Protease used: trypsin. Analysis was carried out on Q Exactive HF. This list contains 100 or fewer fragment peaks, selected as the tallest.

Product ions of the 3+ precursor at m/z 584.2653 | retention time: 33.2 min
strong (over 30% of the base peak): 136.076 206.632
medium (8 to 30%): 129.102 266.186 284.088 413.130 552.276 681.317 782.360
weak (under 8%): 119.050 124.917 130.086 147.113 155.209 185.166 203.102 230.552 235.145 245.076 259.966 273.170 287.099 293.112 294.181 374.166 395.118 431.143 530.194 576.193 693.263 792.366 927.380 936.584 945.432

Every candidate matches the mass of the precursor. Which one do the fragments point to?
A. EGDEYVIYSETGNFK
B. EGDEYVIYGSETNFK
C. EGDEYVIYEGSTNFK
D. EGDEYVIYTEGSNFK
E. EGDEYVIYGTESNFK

Answer: D (EGDEYVIYTEGSNFK). For the b and y ions, the match counts are 6 for A, 6 for B, 6 for C, 8 for D and 6 for E.

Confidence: 99%
Labelled peaks: 136.076 [imm(Y)] | 782.360 [y7] | 552.276 [y5] | 129.102 [y1-H2O] | 681.317 [y6] | 413.130 [b4-H2O] | 284.088 [b3-H2O] | 576.193 [b5-H2O] | 294.181 [y2] | 693.263 [b6] | 130.086 [y1-NH3] | 293.112 [int EY] | 945.432 [y8] | 245.076 [int DE] | 431.143 [b4] | 147.113 [y1]